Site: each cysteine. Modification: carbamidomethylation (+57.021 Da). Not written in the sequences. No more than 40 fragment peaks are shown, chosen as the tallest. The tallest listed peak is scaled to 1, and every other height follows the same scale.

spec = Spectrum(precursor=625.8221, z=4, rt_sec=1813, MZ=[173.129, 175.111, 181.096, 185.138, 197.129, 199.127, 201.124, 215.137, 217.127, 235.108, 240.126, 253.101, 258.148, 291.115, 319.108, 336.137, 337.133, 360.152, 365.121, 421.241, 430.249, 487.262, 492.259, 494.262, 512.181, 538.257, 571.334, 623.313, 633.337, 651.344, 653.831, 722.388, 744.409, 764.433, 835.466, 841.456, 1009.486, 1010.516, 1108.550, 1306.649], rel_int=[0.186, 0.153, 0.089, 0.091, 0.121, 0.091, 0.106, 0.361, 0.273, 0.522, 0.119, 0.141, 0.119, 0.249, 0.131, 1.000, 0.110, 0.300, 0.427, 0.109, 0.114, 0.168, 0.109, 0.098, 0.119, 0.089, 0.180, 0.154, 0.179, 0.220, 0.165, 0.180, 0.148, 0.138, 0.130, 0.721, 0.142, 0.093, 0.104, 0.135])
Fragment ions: 494.26 (y4); 623.31 (y5); 1009.49 (y8); 1108.55 (y9); 1306.65 (y11); 653.83 (y11++); 651.34 (b6); 764.43 (b7); 835.47 (b8); 258.15 (y2-H2O); 633.34 (b6-H2O)
Interpretation: IGLHTELAPFDPTVEEKEAFEK - 0.90
Modified residues: none | Chemical formula: C114H174N26O37 | Calculated mass: 2499.2533 Da | Error: +2.4 ppm | Backbone bonds with an ion: 8 of 21 | Organism: Mus musculus | Observed mass: 2499.259 Da | Residues whose order the peaks leave open: I1-E6, P9-D11, P12-T13, E15-K17, A19-K22

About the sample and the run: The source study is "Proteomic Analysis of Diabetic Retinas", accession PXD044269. organism=Mus musculus. Sample conditions: strain: C57BL/6J; material: retina; extract: global proteome (no glycan enrichment). The digesting enzyme was trypsin. Measured on LTQ Orbitrap Velos.